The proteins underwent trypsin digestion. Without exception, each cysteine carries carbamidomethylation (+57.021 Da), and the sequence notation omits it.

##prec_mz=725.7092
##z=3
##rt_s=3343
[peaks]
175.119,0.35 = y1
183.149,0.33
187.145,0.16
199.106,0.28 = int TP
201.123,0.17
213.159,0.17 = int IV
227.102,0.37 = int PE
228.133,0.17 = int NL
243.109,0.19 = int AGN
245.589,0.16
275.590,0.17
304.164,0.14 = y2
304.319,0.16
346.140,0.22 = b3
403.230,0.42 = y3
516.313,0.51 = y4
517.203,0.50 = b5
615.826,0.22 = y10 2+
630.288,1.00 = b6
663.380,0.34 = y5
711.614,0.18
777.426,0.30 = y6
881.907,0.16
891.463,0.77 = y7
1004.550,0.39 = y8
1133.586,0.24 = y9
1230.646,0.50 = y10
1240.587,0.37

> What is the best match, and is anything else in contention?
[Gln->pyro-Glu]-QYAGNLITTPEINNFIVER, very strong

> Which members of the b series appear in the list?
b3, b5 and b6.